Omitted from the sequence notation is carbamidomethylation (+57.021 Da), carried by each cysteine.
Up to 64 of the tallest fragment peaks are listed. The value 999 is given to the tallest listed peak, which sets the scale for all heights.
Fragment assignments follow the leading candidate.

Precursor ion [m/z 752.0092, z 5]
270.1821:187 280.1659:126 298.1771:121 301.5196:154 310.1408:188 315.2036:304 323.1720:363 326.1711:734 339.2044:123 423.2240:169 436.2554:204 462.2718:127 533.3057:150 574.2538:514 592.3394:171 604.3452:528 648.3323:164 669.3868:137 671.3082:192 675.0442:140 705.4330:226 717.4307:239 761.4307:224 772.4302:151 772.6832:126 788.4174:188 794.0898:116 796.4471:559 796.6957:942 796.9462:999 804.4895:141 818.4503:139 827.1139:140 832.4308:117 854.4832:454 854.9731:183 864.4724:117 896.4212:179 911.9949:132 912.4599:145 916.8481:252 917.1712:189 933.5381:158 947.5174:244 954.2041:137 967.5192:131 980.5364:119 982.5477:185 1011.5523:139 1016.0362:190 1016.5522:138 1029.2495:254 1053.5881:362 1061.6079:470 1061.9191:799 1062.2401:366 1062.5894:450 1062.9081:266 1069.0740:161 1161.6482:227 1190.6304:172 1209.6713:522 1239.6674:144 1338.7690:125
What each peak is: 315.2036: y3; 462.2718: y4; 533.3057: y5; 604.3452: y6; 717.4307: y7; 854.4832: y8; 982.5477: y9; 1053.5881: y10; 1209.6713: y12; 669.3868: y13^2; 911.9949: y18^2; 947.5174: y19^2; 1011.5523: y20^2; 1069.0740: y21^2; 1239.6674: y24^2; 864.4724: y25^3; 954.2041: y28^3; 1029.2495: y30^3; 1061.6079: y31^3; 574.2538: b5; 671.3082: b6; 896.4212: b8; 967.5192: b18^2; 298.1771: y3-NH3; 1016.0362: b19-H2O^2; 270.1821: internal-IGV; 323.1720: internal-PPQ; 326.1711: internal-PDL; 339.2044: internal-PQI; 423.2240: internal-PDLP; 436.2554: internal-LPPQ; 648.3323: internal-PDLPPQ
Match: TM(ox)PDLPPQIGVLVELDKADADLAKGVAQHIAAFAPK, 99%
Molecular formula: C169H275N43O51S
Theoretical neutral mass: 3754.9968 Da
Precursor mass error: +3.4 ppm
Bond coverage: 19 of 35
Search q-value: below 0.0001
Precursor neutral mass: 3755.010 Da
Order taken from the database: T1-L5, P7-Q8, I9-V11, V13-L15, D19-A23, G25-V26, A34-K36

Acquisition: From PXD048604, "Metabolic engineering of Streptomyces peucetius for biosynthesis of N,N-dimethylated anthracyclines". In terms of species, the sample is from Streptomyces peucetius subsp. caesius. The digesting enzyme was trypsin. Acquired on Q Exactive HF with HCD.